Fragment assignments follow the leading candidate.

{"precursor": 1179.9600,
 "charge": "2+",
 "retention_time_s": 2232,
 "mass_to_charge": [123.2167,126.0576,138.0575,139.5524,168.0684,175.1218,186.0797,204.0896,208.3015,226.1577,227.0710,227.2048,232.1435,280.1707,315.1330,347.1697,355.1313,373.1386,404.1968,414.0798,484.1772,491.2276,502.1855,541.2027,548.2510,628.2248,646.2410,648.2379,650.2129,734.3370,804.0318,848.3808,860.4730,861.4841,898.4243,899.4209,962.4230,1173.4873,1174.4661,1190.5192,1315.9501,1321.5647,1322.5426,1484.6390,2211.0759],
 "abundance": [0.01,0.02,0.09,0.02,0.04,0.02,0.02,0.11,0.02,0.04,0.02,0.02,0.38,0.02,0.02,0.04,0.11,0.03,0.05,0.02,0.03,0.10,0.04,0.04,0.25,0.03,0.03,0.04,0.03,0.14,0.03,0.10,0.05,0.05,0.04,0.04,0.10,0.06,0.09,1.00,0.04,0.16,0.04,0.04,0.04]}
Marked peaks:
175.1218	y1
232.1435	y2
347.1697	y3
404.1968	y4
491.2276	y5
548.2510	y6
734.3370	y7
848.3808	y8
962.4230	y9
1190.5192	y11
1321.5647	y12
1484.6390	y13
373.1386	b3
502.1855	b4
646.2410	b6
1173.4873	y11-NH3
227.0710	b2-H2O
355.1313	b3-H2O
484.1772	b4-H2O
541.2027	b5-H2O
628.2248	b6-H2O
315.1330	int QEG
Peptide: EDQEGSGGDYMPMNNWGSGN[Deamidated]GR (prob. 99%)
Modified residues: deamidation on N20
Elemental formula: C94H135N29O39S2
Calculated mass: 2357.8913 Da
Mass error: +6.0 ppm
Matched intensity: 75%
Bonds covered: 15 of 21
Measured neutral mass: 2357.905 Da

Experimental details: The biological material was derived from Homo sapiens. The protease here was trypsin. Which fragmentation method? HCD.